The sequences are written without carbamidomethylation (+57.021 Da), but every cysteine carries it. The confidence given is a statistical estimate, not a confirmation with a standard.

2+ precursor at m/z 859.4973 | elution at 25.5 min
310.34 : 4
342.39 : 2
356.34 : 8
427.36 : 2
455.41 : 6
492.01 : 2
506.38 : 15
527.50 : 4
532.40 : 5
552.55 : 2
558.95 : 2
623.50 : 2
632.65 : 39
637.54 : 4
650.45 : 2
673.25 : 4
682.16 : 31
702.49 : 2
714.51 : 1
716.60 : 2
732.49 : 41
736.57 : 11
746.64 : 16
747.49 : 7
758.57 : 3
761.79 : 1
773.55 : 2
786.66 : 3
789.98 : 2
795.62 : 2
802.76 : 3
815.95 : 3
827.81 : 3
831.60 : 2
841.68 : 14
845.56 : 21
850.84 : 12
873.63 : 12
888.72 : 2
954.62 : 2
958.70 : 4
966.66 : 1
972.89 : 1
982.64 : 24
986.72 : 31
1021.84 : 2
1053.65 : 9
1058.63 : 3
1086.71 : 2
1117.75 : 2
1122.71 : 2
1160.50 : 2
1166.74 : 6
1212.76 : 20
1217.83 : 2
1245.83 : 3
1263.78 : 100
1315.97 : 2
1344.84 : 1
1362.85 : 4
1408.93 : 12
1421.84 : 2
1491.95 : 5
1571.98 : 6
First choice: LIEVPLAHIPEPVYK (99%)
Modifications: none; Elemental formula: C83H132N18O21; Mass error: -0.8 ppm; Share of listed intensity explained: 83%; Bond coverage: 11 of 14; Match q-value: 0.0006; Neutral mass: 1716.980 Da; Order not shown by the fragments: P10-E11, P12-V13
Peak assignments:
- 310.34: y2
- 506.38: y4
- 732.49: y6
- 845.56: y7
- 982.64: y8
- 1053.65: y9
- 527.50: y9 2+
- 1166.74: y10
- 1263.78: y11
- 632.65: y11 2+
- 1362.85: y12
- 682.16: y12 2+
- 1491.95: y13
- 746.64: y13 2+
- 356.34: b3
- 455.41: b4
- 736.57: b7
- 873.63: b8
- 986.72: b9
- 1212.76: b11
- 1408.93: b13
- 1571.98: b14
- 786.66: b14 2+
- 1245.83: y11-H2O
- 623.50: y11-H2O 2+
- 1344.84: y12-H2O
- 637.54: a6
- 958.70: a9
- 850.84: p-H2O 2+

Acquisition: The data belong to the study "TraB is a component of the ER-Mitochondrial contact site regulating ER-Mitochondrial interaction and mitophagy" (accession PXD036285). Organism: Arabidopsis thaliana. Recorded for this sample: material: cell suspension culture; strain: PSB-D. Digested with trypsin. The peptides were measured on LTQ Orbitrap Velos. Fragment tolerance: 0.5 m/z.